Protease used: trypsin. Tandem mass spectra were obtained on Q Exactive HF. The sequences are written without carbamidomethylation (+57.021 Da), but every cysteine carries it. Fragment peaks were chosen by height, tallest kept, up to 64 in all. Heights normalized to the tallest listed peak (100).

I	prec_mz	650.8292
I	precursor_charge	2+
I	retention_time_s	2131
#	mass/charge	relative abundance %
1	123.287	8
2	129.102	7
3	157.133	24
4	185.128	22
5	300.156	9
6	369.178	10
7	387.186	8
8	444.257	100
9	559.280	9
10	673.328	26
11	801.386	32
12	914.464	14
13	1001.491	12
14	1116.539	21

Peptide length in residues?
12 residues in total.

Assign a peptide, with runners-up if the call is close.
LADSLQNDPATR
Posterior probability: 99%
Alternatives: -

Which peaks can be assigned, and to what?
* 444.257 = y4
* 559.280 = y5
* 673.328 = y6
* 801.386 = y7
* 914.464 = y8
* 1001.491 = y9
* 1116.539 = y10
* 185.128 = b2
* 300.156 = b3
* 387.186 = b4
* 369.178 = b4-H2O
* 157.133 = a2

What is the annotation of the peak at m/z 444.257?
m/z 444.257 is labelled y4, which refers to the last 4 residues (PATR), charge 1+.